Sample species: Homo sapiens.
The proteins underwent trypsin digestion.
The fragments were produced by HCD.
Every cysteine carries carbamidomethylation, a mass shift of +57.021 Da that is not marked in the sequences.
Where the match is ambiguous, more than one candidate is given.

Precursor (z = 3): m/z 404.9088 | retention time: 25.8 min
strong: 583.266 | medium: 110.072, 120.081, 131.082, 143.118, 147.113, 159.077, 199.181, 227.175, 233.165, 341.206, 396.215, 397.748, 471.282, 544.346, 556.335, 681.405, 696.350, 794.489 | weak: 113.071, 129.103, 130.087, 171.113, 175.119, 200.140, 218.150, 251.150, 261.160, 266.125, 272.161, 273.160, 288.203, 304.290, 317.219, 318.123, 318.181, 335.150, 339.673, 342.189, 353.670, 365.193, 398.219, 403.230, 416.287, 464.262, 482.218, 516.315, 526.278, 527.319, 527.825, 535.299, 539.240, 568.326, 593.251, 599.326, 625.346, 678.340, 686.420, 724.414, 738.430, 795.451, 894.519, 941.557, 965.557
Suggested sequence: TGIFIHQVVAK
Reliability: 0.99
Molecular formula: C57H93N15O14; Theoretical neutral mass: 1211.7026 Da; Share of listed intensity explained: 53%; Bond coverage: 10 of 10; Source protein: Spindlin-4 (SPIN4, Q56A73); Protein positions: 216-226; Observed mass: 1211.705 Da; Order taken from the database: none
Interpreted peaks: 110.072: imm H | 120.081: imm F | 129.103: y1-18 | 130.087: y1-17 | 131.082: a2 | 143.118: int(GI-28) | 147.113: y1 | 159.077: b2 | 171.113: int(GI) | 200.140: y2-18 | 218.150: y2 | 233.165: int(IF-28) | 251.150: int(IH) | 261.160: int(IF) | 266.125: int(HQ) | 272.161: b3 | 317.219: y3 | 318.181: int(GIF) | 341.206: y6^2+ | 365.193: int(HQV) | 397.748: y7^2+ | 398.219: int(FIH) | 416.287: y4 | 464.262: int(HQVV) | 471.282: y8^2+ | 526.278: int(FIHQ) | 527.319: y5-17 | 527.825: y9^2+ | 544.346: y5 | 556.335: y10^2+ | 681.405: y6 | 794.489: y7 | 941.557: y8